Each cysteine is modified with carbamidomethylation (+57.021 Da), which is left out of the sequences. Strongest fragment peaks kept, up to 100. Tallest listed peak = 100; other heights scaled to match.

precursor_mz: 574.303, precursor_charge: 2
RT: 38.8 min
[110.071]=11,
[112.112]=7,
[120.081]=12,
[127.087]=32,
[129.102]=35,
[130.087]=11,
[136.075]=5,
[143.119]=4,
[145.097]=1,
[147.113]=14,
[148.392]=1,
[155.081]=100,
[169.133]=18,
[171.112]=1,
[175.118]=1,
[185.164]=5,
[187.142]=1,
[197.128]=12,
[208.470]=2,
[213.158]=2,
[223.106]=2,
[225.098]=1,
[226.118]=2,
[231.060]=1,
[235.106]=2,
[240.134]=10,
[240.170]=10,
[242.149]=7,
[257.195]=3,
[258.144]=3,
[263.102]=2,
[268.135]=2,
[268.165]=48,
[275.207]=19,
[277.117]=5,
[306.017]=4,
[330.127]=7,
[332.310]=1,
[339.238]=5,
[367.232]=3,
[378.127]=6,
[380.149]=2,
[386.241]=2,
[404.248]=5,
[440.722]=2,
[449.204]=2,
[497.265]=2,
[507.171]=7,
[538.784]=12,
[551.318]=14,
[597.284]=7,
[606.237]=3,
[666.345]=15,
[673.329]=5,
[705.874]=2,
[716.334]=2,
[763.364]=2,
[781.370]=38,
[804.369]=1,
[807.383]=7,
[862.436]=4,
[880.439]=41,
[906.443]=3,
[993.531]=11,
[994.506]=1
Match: (+26)-AGLVDDFEKK (moderate, 75%); other (very low, 25%)
Assigned peaks:
155.081 → b2
268.165 → b3
880.439 → y7
781.370 → y6
129.102 → y1-H2O
127.087 → a2
275.207 → y2
666.345 → y5
147.113 → y1
551.318 → y4
120.081 → Imm-F
130.087 → y1-NH3
993.531 → y8
240.134 → internal EK-H2O
240.170 → a3
597.284 → b6
507.171 → internal DDFE
330.127 → internal VDD
378.127 → internal DDF
339.238 → a4
404.248 → y3
277.117 → internal FE
185.164 → internal LV-CO
862.436 → y7-H2O
143.119 → internal GL-CO
258.144 → internal EK
257.195 → y2-H2O
367.232 → b4
440.722 → y7 2+
235.106 → internal DF-CO
386.241 → y3-H2O
763.364 → y6-H2O
263.102 → internal DF
497.265 → y8 2+
213.158 → internal LV
171.112 → internal GL
231.060 → internal DD

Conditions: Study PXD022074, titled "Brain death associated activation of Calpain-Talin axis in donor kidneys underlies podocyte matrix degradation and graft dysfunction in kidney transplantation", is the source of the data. Sample organism: Homo sapiens. Sample details: run type: fraction series; material: kidney cortex biopsy, pooled; fraction: gel slice 20. Proteolytic enzyme: trypsin. Instrument = Q Exactive HF.